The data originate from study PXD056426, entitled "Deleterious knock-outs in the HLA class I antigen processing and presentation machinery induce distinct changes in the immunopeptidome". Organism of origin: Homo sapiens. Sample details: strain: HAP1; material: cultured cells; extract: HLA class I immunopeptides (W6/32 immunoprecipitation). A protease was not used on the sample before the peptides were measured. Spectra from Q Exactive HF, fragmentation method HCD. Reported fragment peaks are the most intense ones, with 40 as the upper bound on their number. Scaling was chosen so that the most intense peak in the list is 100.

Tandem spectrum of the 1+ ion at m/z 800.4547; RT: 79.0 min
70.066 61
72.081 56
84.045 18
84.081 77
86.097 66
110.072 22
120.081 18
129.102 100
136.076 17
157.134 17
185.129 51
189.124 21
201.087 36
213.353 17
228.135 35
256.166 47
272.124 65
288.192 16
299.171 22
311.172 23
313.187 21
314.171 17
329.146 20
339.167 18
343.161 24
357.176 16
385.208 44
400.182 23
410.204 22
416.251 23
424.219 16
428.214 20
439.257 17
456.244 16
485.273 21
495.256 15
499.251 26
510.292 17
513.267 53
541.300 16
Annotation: 189.124 y2, 288.192 y3, 416.251 y5, 185.129 b2, 256.166 b3, 385.208 b4, 456.244 b5, 513.267 b6, 495.256 b6-H2O, 157.134 a2, 485.273 a6, 228.135 internal AGV, 272.124 internal AEA, 314.171 internal LAE, 329.146 internal AEAG, 357.176 internal EAGV, 72.081 V immonium, 84.045 E-H2O immonium, 86.097 L/I immonium
Candidates, best first:
* ALAEAGVGL: 50%
* ALAEAGVAV: 45%
The evidence is split between these peptides.